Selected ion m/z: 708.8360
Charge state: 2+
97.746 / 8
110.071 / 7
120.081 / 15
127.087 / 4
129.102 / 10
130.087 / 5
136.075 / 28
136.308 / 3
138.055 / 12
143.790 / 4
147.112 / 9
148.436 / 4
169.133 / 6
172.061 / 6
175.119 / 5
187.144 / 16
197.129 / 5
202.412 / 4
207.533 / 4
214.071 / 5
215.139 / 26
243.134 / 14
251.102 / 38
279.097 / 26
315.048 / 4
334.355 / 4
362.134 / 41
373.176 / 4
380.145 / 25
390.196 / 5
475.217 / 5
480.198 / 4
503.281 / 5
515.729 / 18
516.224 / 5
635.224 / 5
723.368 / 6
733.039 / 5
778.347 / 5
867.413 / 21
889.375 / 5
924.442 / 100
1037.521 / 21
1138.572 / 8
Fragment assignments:
* 147.11 = y1
* 390.20 = y3
* 503.28 = y4
* 723.37 = y6
* 867.41 = y8
* 924.44 = y9
* 1037.52 = y10
* 1138.57 = y11
* 279.10 = b2
* 380.15 = b3
* 129.10 = y1-H2O
* 130.09 = y1-NH3
* 373.18 = y3-NH3
* 362.13 = b3-H2O
* 475.22 = b4-H2O
* 251.10 = a2
* 187.14 = internal-TI-CO
* 197.13 = internal-TI-H2O
* 215.14 = internal-TI
* 136.08 = imm(Y)
Leading candidate: DYTIGGSGYLQDK 0.99
Calculated monoisotopic mass: 1415.6569 Da
Precursor error: +0.4 ppm
Share of listed intensity explained: 72%
Bonds covered: 8 of 12
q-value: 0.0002
Order not shown by the fragments: D1-Y2, G6-S7, G8-Y9, Q11-D12

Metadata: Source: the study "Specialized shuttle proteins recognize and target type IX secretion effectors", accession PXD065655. The specimen is from Flavobacterium johnsoniae. Experimental condition: strain: CJ1827 (streptomycin-resistant derivative of ATCC 17061); material: cell lysate; medium: Casitone Yeast Extract (CYE); extract: anti-GFP co-immunoprecipitation after DSSO cross-linking. Peptides were generated by digestion with trypsin. Spectra were acquired on Q Exactive Plus. The peak lists were processed by MaxQuant, which moves fragments of known charge to their 1+ m/z.